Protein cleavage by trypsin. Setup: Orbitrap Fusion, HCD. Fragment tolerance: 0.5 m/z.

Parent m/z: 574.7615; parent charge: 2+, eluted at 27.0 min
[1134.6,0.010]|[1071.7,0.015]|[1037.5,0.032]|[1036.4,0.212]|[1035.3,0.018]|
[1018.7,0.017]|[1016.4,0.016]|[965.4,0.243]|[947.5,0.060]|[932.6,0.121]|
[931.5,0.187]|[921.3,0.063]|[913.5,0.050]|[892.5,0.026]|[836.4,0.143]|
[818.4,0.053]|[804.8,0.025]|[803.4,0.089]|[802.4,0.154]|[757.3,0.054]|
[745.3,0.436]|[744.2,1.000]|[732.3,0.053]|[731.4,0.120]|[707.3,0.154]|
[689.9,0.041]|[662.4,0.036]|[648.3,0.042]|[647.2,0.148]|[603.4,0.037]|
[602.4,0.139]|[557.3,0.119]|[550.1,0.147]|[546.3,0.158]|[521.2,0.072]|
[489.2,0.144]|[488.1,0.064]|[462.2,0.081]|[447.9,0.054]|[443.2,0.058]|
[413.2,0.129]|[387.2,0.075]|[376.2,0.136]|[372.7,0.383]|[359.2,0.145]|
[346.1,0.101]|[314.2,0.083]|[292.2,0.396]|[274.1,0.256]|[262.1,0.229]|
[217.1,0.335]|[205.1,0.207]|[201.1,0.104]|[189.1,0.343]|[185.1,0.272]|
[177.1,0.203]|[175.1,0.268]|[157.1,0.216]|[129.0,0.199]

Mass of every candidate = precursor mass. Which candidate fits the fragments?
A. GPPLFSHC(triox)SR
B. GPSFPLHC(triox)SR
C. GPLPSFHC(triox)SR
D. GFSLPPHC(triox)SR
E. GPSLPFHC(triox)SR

GFSLPPHC(triox)SR, candidate D.

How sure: 90%
What each peak is: [(744.2, "y6"), (745.3, "y6 13C"), (292.2, "b3"), (372.7, "y6^2+"), (175.1, "y1"), (274.1, "b3-H2O"), (262.1, "y2"), (157.1, "y1-H2O"), (205.1, "b2"), (177.1, "a2"), (546.3, "y9^2+"), (647.2, "y5"), (550.1, "y4"), (413.2, "y3"), (387.2, "b4-H2O"), (648.3, "y5 13C")]